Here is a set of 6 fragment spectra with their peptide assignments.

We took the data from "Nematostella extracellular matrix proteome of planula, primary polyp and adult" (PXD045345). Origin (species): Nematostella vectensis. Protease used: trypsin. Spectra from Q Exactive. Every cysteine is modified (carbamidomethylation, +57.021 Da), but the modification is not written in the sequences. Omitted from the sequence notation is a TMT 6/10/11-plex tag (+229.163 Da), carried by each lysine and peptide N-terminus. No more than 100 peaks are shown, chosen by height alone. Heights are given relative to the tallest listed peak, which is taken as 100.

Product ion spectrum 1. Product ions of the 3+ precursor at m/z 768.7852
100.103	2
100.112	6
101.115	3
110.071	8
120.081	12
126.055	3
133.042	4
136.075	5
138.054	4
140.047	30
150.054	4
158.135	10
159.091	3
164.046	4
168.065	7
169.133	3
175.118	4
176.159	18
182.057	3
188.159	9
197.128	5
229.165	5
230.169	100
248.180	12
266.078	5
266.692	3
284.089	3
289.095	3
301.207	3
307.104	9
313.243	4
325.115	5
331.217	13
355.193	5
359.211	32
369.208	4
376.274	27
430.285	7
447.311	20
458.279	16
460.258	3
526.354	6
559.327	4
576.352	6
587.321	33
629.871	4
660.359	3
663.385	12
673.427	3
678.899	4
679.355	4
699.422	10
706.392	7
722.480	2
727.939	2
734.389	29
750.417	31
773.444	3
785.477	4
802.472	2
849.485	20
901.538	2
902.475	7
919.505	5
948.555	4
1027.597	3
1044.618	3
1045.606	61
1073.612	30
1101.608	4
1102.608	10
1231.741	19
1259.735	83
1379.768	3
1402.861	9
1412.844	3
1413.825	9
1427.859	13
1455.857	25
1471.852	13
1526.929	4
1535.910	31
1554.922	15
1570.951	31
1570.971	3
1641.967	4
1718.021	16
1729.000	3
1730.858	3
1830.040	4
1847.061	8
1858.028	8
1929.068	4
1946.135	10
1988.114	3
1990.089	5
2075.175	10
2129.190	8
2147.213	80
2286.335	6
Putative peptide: EVEFPAKPVVSSEAK
Certainty: 0.99
Monoisotopic mass: 2303.3345 Da
Matched peaks:
376.274 y1
447.311 y2
576.352 y3
663.385 y4
750.417 y5
849.485 y6
948.555 y7
1045.606 y8
1402.861 y9
1570.951 y11
1718.021 y12
1847.061 y13
1946.135 y14
359.211 b1
458.279 b2
587.321 b3
734.389 b4
902.475 b6
1259.735 b7
678.899 b8^2
1455.857 b9
1554.922 b10
1641.967 b11
1729.000 b12
1858.028 b13
1929.068 b14
1027.597 y8-H2O
1830.040 y13-NH3
331.217 a1
430.285 a2
559.327 a3
706.392 a4
1231.741 a7
1427.859 a9
1526.929 a10
169.133 internal PV-CO
197.128 internal PV
526.354 internal PAK
120.081 immonium F
230.169 whole tag

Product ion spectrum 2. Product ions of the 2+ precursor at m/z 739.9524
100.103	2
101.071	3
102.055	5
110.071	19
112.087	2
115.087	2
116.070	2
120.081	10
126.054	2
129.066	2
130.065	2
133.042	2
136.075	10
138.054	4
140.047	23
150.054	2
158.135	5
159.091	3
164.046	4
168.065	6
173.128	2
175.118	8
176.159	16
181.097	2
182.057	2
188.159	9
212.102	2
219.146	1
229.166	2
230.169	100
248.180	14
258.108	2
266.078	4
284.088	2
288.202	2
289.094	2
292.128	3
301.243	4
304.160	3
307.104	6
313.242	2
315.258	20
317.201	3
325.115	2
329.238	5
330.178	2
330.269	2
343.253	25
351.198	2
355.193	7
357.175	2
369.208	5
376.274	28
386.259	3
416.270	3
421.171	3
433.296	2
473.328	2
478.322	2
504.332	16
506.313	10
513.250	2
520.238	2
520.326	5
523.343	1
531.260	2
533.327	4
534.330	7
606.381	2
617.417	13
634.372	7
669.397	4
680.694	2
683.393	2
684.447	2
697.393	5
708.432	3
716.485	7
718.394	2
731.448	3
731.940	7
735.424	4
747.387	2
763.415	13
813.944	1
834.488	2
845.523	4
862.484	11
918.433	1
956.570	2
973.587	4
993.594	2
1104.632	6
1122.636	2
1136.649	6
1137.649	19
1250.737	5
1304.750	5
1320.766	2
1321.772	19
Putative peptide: IYQEVIQK
Certainty: 0.99
Monoisotopic mass: 1477.8910 Da
Matched peaks:
376.274 y1
504.332 y2
617.417 y3
716.485 y4
845.523 y5
973.587 y6
1136.649 y7
343.253 b1
506.313 b2
634.372 b3
763.415 b4
862.484 b5
315.258 a1
478.322 a2
606.381 a3
735.424 a4
834.488 a5
357.175 internal QEV
421.171 internal YQE
520.238 internal YQEV
101.071 immonium Q
102.055 immonium E
136.075 immonium Y
230.169 whole tag

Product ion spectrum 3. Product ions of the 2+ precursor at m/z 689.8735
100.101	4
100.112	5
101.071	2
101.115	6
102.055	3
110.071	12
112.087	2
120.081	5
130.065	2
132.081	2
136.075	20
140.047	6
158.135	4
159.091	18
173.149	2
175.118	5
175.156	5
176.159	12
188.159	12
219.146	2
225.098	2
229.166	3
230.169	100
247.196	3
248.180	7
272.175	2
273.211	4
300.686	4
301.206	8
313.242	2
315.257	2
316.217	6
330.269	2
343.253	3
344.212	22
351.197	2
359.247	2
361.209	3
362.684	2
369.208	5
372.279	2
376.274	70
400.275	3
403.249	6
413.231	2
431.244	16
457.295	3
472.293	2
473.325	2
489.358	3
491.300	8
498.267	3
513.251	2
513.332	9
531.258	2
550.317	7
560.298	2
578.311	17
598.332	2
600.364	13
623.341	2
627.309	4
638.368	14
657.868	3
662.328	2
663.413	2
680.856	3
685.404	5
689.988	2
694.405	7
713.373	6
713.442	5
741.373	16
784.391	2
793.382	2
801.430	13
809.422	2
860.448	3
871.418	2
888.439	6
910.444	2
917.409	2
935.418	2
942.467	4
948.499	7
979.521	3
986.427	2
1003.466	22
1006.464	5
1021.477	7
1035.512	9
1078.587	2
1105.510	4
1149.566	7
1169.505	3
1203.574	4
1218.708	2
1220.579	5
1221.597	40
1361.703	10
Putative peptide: NSFYFDK
Certainty: 0.99
Monoisotopic mass: 1377.7334 Da | Protein's organism: Nematostella vectensis
Matched peaks:
376.274 y1
491.300 y2
638.368 y3
801.430 y4
948.499 y5
344.212 b1
431.244 b2
578.311 b3
741.373 b4
888.439 b5
1003.466 b6
359.247 y1-NH3
413.231 b2-H2O
560.298 b3-H2O
871.418 b5-NH3
316.217 a1
403.249 a2
550.317 a3
860.448 a5
120.081 immonium F
136.075 immonium Y
230.169 whole tag

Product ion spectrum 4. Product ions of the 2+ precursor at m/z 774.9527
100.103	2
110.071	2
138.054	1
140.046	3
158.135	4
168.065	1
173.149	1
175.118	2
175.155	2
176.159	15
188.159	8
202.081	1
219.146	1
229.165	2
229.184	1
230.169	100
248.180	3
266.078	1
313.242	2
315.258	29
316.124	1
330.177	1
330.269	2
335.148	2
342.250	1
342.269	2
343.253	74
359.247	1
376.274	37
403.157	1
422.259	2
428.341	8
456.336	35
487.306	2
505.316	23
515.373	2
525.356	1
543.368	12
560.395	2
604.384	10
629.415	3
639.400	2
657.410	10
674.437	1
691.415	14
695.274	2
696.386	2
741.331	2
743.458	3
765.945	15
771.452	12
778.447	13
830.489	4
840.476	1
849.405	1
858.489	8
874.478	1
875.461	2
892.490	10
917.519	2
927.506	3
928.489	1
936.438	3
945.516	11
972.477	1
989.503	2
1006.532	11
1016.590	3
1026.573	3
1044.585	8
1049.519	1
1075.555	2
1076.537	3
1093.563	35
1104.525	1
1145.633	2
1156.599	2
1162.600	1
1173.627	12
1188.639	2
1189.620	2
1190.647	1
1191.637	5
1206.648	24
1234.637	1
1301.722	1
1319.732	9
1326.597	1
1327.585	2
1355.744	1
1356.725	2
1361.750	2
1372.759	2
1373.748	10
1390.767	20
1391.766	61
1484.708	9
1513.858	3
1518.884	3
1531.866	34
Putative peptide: LISNNSSVEK
Certainty: 0.99
Monoisotopic mass: 1547.8925 Da | Protein's organism: Nematostella vectensis
Matched peaks:
376.274 y1
505.316 y2
604.384 y3
691.415 y4
778.447 y5
892.490 y6
1006.532 y7
1093.563 y8
1206.648 y9
343.253 b1
456.336 b2
543.368 b3
657.410 b4
771.452 b5
858.489 b6
945.516 b7
1044.585 b8
1173.627 b9
359.247 y1-NH3
487.306 y2-H2O
874.478 y6-H2O
875.461 y6-NH3
989.503 y7-NH3
1075.555 y8-H2O
1076.537 y8-NH3
1188.639 y9-H2O
1189.620 y9-NH3
525.356 b3-H2O
639.400 b4-H2O
840.476 b6-H2O
927.506 b7-H2O
928.489 b7-NH3
1026.573 b8-H2O
1156.599 b9-NH3
315.258 a1
428.341 a2
515.373 a3
629.415 a4
743.458 a5
830.489 a6
917.519 a7
1016.590 a8
1145.633 a9
765.945 p-H2O^2
202.081 internal SN
316.124 internal SNN
403.157 internal SNNS
230.169 whole tag

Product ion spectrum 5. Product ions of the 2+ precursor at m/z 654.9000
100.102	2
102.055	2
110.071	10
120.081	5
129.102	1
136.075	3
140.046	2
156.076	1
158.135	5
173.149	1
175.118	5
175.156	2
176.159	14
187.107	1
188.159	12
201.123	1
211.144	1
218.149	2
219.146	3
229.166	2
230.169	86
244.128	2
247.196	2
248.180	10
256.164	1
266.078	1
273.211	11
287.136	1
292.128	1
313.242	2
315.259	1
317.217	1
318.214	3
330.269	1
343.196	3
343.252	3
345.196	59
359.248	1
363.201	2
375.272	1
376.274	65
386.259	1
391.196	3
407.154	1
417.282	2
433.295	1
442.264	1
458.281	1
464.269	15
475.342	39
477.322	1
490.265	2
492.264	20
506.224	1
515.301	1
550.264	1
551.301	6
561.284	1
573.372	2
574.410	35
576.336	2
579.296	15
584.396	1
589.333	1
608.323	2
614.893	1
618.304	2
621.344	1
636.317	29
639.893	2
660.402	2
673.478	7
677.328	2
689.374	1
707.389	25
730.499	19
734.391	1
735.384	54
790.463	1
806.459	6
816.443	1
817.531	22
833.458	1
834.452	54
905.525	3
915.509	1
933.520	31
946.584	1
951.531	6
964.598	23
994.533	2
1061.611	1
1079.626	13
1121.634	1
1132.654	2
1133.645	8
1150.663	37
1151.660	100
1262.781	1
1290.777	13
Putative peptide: DFSGVVVK
Certainty: 0.99
Monoisotopic mass: 1307.7855 Da | Protein's organism: Nematostella vectensis
Matched peaks:
376.274 y1
475.342 y2
574.410 y3
673.478 y4
730.499 y5
817.531 y6
964.598 y7
345.196 b1
492.264 b2
579.296 b3
636.317 b4
735.384 b5
834.452 b6
933.520 b7
359.248 y1-NH3
946.584 y7-H2O
561.284 b3-H2O
618.304 b4-H2O
816.443 b6-H2O
915.509 b7-H2O
464.269 a2
551.301 a3
608.323 a4
707.389 a5
806.459 a6
905.525 a7
244.128 internal SGV
256.164 internal GVV
292.128 internal FSG
343.196 internal SGVV
391.196 internal FSGV
120.081 immonium F
230.169 whole tag

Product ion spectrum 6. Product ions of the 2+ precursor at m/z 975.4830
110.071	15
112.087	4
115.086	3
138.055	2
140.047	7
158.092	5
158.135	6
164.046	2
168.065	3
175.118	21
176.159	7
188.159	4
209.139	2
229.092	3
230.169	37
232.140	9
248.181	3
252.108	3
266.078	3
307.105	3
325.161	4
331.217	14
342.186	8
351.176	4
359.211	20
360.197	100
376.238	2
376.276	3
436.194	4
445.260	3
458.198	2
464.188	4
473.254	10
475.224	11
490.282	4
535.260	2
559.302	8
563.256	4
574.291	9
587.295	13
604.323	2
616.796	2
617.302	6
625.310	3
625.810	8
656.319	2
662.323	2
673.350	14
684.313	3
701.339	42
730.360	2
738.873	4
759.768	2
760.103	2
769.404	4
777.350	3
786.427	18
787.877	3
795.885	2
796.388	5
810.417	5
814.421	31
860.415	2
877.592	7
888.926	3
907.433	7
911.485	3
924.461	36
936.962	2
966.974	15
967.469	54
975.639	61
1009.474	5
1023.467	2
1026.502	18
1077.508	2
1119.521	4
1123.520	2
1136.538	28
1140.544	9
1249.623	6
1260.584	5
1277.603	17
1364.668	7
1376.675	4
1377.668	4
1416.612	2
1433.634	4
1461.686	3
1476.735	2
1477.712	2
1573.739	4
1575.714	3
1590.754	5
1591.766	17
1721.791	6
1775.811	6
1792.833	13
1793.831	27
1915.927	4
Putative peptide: ENNNLPDNHVVDQGR
Certainty: 0.99
Monoisotopic mass: 1948.9554 Da | Protein's organism: Nematostella vectensis
Matched peaks:
175.118 y1
232.140 y2
360.197 y3
475.224 y4
574.291 y5
810.417 y7
924.461 y8
1136.538 y10
1249.623 y11
625.310 y11^2
1477.712 y13
359.211 b1
473.254 b2
587.295 b3
701.339 b4
814.421 b5
1026.502 b7
1140.544 b8
1277.603 b9
1376.675 b10
1590.754 b12
795.885 b12^2
158.092 y1-NH3
342.186 y3-H2O
458.198 y4-NH3
907.433 y8-NH3
1119.521 y10-NH3
616.796 y11-NH3^2
684.313 b4-NH3
1009.474 b7-NH3
1123.520 b8-NH3
1260.584 b9-NH3
1573.739 b12-NH3
331.217 a1
445.260 a2
559.302 a3
786.427 a5
966.974 p-NH3^2
229.092 internal NN
252.108 internal NH
351.176 internal NHV
464.188 internal PDNH
563.256 internal PDNHV
662.323 internal PDNHVV
110.071 immonium H
112.087 immonium R-NH3
230.169 whole tag
1377.668 b10 M+1